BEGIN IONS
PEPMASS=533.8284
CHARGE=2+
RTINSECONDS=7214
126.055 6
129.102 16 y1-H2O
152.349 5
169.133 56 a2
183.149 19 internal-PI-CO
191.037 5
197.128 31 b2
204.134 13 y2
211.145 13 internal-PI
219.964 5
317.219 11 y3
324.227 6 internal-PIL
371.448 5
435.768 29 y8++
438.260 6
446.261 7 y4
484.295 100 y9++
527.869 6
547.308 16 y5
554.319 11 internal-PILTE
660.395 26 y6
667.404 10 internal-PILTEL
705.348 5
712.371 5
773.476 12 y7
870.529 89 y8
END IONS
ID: VPPILTELGK [secure, 99%]
Molecular formula: C50H87N11O14
Protein: Citrate synthase (LOC113496076, A0A7E5VS57)
Location: 386-395
Peptide ends: one end was not made by the enzyme
Stretches of unproven order: G9-K10

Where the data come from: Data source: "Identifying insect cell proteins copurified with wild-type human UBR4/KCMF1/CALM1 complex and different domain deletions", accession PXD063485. The sample analysed here came from Trichoplusia ni. Experimental condition: strain: High Five cells; material: purified recombinant human UBR4/KCMF1/CALM1 complex with copurified insect proteins; extract: HisTrap affinity and size-exclusion purification. Proteins were proteolysed with trypsin. MS instrument: Orbitrap Exploris 480 | fragmentation: HCD.